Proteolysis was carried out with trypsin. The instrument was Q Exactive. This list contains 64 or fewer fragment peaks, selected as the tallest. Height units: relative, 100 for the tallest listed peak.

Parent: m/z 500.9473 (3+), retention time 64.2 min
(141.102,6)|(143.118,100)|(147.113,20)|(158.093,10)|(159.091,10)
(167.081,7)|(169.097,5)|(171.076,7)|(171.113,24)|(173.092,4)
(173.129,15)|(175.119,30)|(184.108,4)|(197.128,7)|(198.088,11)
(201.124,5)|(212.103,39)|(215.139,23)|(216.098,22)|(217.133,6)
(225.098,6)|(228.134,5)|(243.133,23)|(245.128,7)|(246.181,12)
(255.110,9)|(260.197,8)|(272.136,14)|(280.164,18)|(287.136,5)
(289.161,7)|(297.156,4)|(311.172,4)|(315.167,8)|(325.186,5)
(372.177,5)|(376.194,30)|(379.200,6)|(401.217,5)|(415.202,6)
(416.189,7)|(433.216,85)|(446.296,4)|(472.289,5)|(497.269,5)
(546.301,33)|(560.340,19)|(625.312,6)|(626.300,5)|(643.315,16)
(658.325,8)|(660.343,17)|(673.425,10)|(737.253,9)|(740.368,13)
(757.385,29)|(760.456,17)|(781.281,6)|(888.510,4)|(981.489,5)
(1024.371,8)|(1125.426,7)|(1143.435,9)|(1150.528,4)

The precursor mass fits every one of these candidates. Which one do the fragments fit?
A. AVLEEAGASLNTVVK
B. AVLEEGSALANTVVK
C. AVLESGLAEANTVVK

Choice A (AVLEEAGASLNTVVK). Matched b and y ion counts: 9 for A, 7 for B and 6 for C.

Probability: 0.99
Identified fragments:
* 143.118 = a2
* 171.113 = b2
* 215.139 = y4-NH3 2+
* 216.098 = internal-GAS
* 147.113 = y1
* 560.340 = y5
* 760.456 = y7
* 173.129 = y3 2+
* 246.181 = y2
* 198.088 = internal-GAS-H2O
* 673.425 = y6
* 315.167 = internal-SLN
* 372.177 = internal-LEE
* 287.136 = internal-AGAS
* 297.156 = internal-SLN-H2O
* 888.510 = y9
* 446.296 = y4